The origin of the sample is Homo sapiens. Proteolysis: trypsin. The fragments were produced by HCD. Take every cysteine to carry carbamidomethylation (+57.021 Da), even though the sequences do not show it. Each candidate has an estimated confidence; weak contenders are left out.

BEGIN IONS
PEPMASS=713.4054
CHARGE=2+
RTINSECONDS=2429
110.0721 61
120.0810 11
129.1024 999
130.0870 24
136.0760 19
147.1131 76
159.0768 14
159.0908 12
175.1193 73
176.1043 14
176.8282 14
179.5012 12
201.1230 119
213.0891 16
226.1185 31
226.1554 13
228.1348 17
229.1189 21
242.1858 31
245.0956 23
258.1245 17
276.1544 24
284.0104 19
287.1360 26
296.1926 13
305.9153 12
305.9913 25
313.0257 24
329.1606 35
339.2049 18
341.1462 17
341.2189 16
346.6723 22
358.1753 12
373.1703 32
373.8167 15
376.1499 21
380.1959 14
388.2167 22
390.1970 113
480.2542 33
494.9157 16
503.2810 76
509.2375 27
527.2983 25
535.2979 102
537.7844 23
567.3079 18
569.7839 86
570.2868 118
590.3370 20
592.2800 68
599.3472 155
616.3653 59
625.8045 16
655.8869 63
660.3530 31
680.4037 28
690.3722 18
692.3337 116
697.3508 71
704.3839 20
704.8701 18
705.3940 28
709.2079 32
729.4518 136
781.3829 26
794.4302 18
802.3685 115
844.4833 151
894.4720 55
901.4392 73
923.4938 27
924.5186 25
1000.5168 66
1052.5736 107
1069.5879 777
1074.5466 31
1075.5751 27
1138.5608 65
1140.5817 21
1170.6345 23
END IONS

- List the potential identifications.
  #1 DLKPQN(deam)LLINEK (prob. 0.98)

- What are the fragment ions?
  129.1024	y1-H2O
130.0870	y1-NH3
147.1131	y1
201.1230	a2
226.1185	int(PQ)
226.1554	int(KP)
228.1348	int(IN)
229.1189	b2
242.1858	int(LK)
276.1544	y2
339.2049	b3-H2O
341.1462	int(PQN(deam))
341.2189	int(LIN)
373.1703	y3-NH3
390.1970	y3
503.2810	y4
535.2979	y9++
567.3079	b10-NH3++
590.3370	y10-H2O++
599.3472	y10++
616.3653	y5
655.8869	y11++
697.3508	b6
704.3839	prec-H2O++
729.4518	y6
844.4833	y7
1052.5736	y9-NH3
1069.5879	y9

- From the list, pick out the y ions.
  y1, y2, y3, y4, y5, y6, y7, y9, y10 and y11.

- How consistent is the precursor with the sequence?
  The computed m/z is 713.4010; the error is therefore +6.1 ppm.

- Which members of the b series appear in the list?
  b2 and b6.